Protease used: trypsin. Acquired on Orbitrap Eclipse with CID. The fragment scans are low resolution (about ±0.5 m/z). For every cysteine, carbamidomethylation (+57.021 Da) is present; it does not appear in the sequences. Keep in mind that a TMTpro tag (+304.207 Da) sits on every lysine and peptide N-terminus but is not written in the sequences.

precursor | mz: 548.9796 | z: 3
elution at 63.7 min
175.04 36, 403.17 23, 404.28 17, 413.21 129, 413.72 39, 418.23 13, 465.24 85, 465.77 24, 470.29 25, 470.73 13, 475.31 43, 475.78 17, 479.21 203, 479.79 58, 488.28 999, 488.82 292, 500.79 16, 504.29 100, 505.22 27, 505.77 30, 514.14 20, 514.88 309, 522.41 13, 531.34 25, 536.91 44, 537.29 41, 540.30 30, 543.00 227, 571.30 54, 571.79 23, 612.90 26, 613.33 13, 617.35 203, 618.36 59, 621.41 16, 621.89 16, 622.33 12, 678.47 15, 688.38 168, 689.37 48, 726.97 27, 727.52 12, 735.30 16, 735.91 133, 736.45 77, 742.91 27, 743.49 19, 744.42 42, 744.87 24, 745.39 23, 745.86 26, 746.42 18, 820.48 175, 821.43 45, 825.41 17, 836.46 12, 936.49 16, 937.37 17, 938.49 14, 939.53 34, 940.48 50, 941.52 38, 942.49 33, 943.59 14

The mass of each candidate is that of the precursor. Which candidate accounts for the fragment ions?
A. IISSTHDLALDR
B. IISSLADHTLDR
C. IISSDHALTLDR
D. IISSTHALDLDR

C - IISSDHALTLDR. Compare the matched b and y ions: 12 for A, 14 for B, 19 for C and 12 for D.

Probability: 99%
Fragment annotation: y_1 (175.04); y_3 (403.17); y_7 2+ (413.21); b_6 2+ (479.21); y_4 (504.29); b_7 2+ (514.88); b_2 (531.34); prec-H2O 3+ (543.00); b_8 2+ (571.30); y_5 (617.35); y_6 (688.38); y_6 iso1 (689.37); b_11 2+ (735.91); b_5 (820.48); b_5 iso1 (821.43); y_7 (825.41); b_6-H2O (939.53); y_8 (940.48)